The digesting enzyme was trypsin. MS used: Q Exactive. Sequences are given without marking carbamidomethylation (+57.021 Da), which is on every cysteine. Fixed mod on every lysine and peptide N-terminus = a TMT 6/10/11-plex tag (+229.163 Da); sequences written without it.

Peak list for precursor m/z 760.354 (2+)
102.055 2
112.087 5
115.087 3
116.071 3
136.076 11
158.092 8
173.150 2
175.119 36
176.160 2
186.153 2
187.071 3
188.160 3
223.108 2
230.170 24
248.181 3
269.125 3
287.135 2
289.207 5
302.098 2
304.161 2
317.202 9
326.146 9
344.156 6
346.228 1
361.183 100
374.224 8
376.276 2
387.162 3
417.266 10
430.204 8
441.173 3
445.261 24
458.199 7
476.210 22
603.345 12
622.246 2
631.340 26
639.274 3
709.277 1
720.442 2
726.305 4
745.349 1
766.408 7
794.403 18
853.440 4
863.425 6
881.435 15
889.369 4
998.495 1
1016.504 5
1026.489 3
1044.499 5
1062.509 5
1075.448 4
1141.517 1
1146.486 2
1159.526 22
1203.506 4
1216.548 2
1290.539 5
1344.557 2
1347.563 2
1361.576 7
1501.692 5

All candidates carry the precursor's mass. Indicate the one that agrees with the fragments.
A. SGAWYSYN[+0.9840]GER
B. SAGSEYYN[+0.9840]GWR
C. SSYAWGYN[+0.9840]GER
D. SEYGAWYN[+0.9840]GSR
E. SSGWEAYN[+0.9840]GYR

Result: A, SGAWYSYN[+0.9840]GER. b and y ions that find a matching peak: 19 for A, 6 for B, 11 for C, 3 for D and 3 for E.

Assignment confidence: 0.99
Interpreted peaks: 102.055 = immonium E, 112.087 = immonium R-NH3, 136.076 = immonium Y, 158.092 = y1-NH3, 175.119 = y1, 187.071 = int. GE, 230.170 = cleaved tag, 287.135 = y2-NH3, 289.207 = a1, 302.098 = int. N[+0.9840]GE, 304.161 = y2, 317.202 = b1, 344.156 = y3-NH3, 346.228 = a2, 361.183 = y3, 374.224 = b2, 417.266 = a3, 445.261 = b3, 458.199 = y4-H2O, 476.210 = y4, 603.345 = a4, 622.246 = y5-NH3, 631.340 = b4, 639.274 = y5, 709.277 = y6-NH3, 726.305 = y6, 766.408 = a5, 794.403 = b5, 853.440 = a6, 863.425 = b6-H2O, 881.435 = b6, 889.369 = y7, 1016.504 = a7, 1026.489 = b7-H2O, 1044.499 = b7, 1075.448 = y8, 1141.517 = b8-H2O, 1146.486 = y9, 1159.526 = b8, 1203.506 = y10, 1216.548 = b9